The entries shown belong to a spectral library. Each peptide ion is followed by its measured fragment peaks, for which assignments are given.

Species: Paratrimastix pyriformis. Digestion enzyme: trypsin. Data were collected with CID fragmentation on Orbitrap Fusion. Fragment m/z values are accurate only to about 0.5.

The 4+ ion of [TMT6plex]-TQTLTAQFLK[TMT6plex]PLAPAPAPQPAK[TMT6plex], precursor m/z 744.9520
226.2 = 47
230.2 = 12
272.9 = 40 "y3^2+"
337.2 = 13
376.5 = 67 "y1"
377.5 = 12 "y1 isotope"
385.4 = 444 "y5^2+"
386.4 = 11
394.2 = 27
414.4 = 11
447.3 = 23 "y2"
450.4 = 33
451.2 = 13
469.4 = 214 "y7^2+"
470.4 = 21
531.1 = 34
544.3 = 441 "y3"
545.5 = 126 "y3 isotope"
553.6 = 74 "y9^2+"
560.9 = 27
562.2 = 30
589.2 = 11
618.1 = 67
619.5 = 16
623.0 = 21
624.8 = 27
655.3 = 13
657.2 = 10
673.3 = 14
680.9 = 28
693.7 = 17
694.5 = 46
712.5 = 13
713.4 = 28
733.5 = 13
734.4 = 14
736.0 = 16
769.4 = 117 "y5"
770.5 = 43 "y5 isotope"
787.2 = 13
792.8 = 25
795.8 = 129 "b10^2+"
796.5 = 259
812.0 = 35
823.8 = 11
840.8 = 12
843.5 = 21
844.6 = 22 "b11^2+"
845.5 = 12
873.0 = 11
900.9 = 22
901.5 = 36
929.4 = 20
934.4 = 11
936.8 = 248 "b13^2+"
937.7 = 66
938.8 = 23
973.3 = 13
1021.0 = 521 "b15^2+"
1022.5 = 20
1105.1 = 999 "b17^2+"
1106.7 = 61
1217.2 = 24 "b19^2+"
1218.0 = 70
Probability: 99%

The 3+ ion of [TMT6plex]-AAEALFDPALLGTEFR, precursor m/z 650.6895
263.2 = 65
282.2 = 37
284.3 = 27
322.4 = 109 "y2"
343.2 = 40
376.3 = 32
416.7 = 56
451.3 = 91 "y3"
474.3 = 23
493.3 = 126 "y9-18^2+"
501.3 = 20 "b3"
502.3 = 253 "y9^2+"
503.2 = 30
519.2 = 67
522.8 = 250 "b8^2+"
544.5 = 25
550.9 = 33
552.3 = 151 "y4"
557.4 = 20
558.3 = 591 "b9^2+"
559.1 = 20
559.8 = 97 "y10^2+"
568.7 = 75
572.4 = 94 "b4"
591.3 = 231 "y5-18"
592.4 = 20 "y5-18 isotope"
594.9 = 19
600.8 = 22
606.0 = 38 "b10-18^2+"
608.6 = 56
609.3 = 954 "y5"
610.4 = 109 "y5 isotope"
614.8 = 999 "b10^2+"
615.9 = 58
633.1 = 130 "y11^2+"
638.8 = 55
641.8 = 36
644.5 = 49
670.4 = 21
671.4 = 639 "b11^2+"
672.8 = 18
685.5 = 221 "b5"
699.9 = 178 "b12^2+"
704.3 = 80
722.4 = 285 "y6"
728.5 = 17
750.4 = 113 "b13^2+"
806.0 = 167 "b14-18^2+"
814.5 = 81 "b6-18"
815.3 = 40 "b6-18 isotope"
817.6 = 20 "y7-18"
832.5 = 138 "b6"
835.6 = 66 "y7"
888.4 = 79
906.6 = 18 "y8"
947.0 = 26
947.7 = 304 "b7"
949.3 = 22
985.6 = 32 "y9-18"
1003.8 = 149 "y9"
1115.7 = 133 "b9"
1116.5 = 18
1118.7 = 47 "y10"
1228.9 = 29 "b10"
Probability: 99%

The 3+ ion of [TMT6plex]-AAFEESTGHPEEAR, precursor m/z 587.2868
229.3 = 32
246.3 = 279 "y2"
301.2 = 64 "b1"
360.8 = 54
369.8 = 114 "y6^2+"
375.2 = 49 "y3"
389.3 = 36
398.3 = 43 "y7^2+"
406.0 = 37
448.7 = 66 "y8^2+"
465.2 = 63
471.5 = 84
474.2 = 37 "b7-18^2+"
492.3 = 156 "y9^2+"
503.0 = 91 "b8-18^2+"
504.3 = 62 "y4"
515.8 = 35
519.4 = 97 "b3"
521.2 = 145
526.8 = 69
538.3 = 241
547.6 = 33
554.6 = 49
555.5 = 87
556.8 = 152 "y10^2+"
566.3 = 705
569.3 = 95
571.2 = 78
574.6 = 39
575.3 = 168
577.1 = 31
578.2 = 77
578.8 = 170
580.2 = 423 "b9^2+"
581.4 = 139
601.3 = 969 "y5"
602.3 = 111 "y5 isotope"
628.8 = 39 "b10^2+"
648.3 = 216 "b4"
693.4 = 67 "b11^2+"
730.9 = 31
738.3 = 106 "y6"
739.2 = 33 "y6 isotope"
743.9 = 87
749.1 = 92 "b12-18^2+"
757.1 = 48
757.9 = 999 "b12^2+"
766.1 = 31
777.4 = 205 "b5"
778.6 = 42
793.2 = 39
793.8 = 41
795.4 = 171 "y7"
801.1 = 39
801.7 = 36
802.4 = 84
803.4 = 38
864.4 = 83 "b6"
896.4 = 39 "y8"
965.5 = 70 "b7"
1004.5 = 75 "b8-18"
1022.5 = 249 "b8"
1023.3 = 87
1159.8 = 37
Probability: 99%

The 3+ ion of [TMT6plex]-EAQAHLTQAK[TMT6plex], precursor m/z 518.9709
221.2 = 56
230.1 = 33
279.4 = 37
281.1 = 999
282.0 = 32
299.1 = 112
341.2 = 52
369.9 = 350
376.3 = 185 "y1"
383.9 = 677 "b5^2+"
386.2 = 43
415.1 = 133
426.4 = 78
431.6 = 29
440.3 = 387 "b6^2+"
441.1 = 45
446.2 = 35
447.3 = 265 "y2"
448.3 = 30 "y2 isotope"
449.4 = 35
451.7 = 34
463.9 = 68 "y6^2+"
468.8 = 74
472.4 = 26
475.3 = 39
477.1 = 26
481.8 = 191 "b7-18^2+"
486.9 = 477
490.1 = 40
490.9 = 281 "b7^2+"
492.3 = 34
498.0 = 257
499.4 = 50 "y7^2+"
500.9 = 41
503.1 = 898
504.2 = 66
507.0 = 132
507.9 = 33
510.1 = 136
513.1 = 959 "prec-18^3+"
531.6 = 28
532.7 = 45
545.9 = 146 "b8-18^2+"
554.8 = 147
558.3 = 99 "b3"
575.3 = 228 "y3"
576.6 = 28
581.0 = 38
590.3 = 97 "b9^2+"
591.0 = 38
605.7 = 36
629.3 = 177 "b4"
630.3 = 41 "b4 isotope"
654.1 = 26
654.8 = 28
676.4 = 505 "y4"
677.5 = 56 "y4 isotope"
699.2 = 60
700.8 = 36
704.3 = 34
761.1 = 33
766.4 = 111 "b5"
767.4 = 28 "b5 isotope"
789.6 = 135 "y5"
Probability: 99%

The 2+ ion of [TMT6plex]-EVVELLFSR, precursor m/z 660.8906
230.3 = 141
245.3 = 64 "y2-17"
331.2 = 131 "a1"
359.2 = 275 "b1"
360.1 = 70 "b1 isotope"
369.9 = 167
376.3 = 59
392.2 = 102 "y3-17"
409.3 = 70 "y3"
430.4 = 77 "a2"
442.5 = 109
456.7 = 54
458.3 = 200 "b2"
473.3 = 330
476.5 = 54
512.5 = 142
522.4 = 154 "y4"
529.4 = 55 "a3"
557.5 = 336 "b3"
581.3 = 138
586.4 = 78
604.6 = 131
610.3 = 125
621.9 = 57
635.4 = 549 "y5"
636.7 = 118
639.7 = 52
640.7 = 56
641.3 = 106
642.1 = 266
643.1 = 110
645.8 = 51
648.1 = 96
651.1 = 47
652.0 = 728 "prec-18^2+"
686.2 = 999
687.6 = 56
699.4 = 81
714.2 = 55
717.6 = 67
723.5 = 312
738.5 = 315
739.5 = 217
746.5 = 64 "y6-18"
764.5 = 205 "y6"
770.4 = 48
771.4 = 57 "a5"
799.5 = 565 "b5"
863.5 = 336 "y7"
881.1 = 46
883.5 = 109
884.5 = 76
911.9 = 48
912.7 = 532 "b6"
962.7 = 396 "y8"
1059.7 = 171 "b7"
1091.6 = 146
1146.9 = 91
1148.8 = 56
1162.8 = 145
1163.8 = 190
1164.8 = 56
1165.8 = 285
1166.8 = 454
Probability: 99%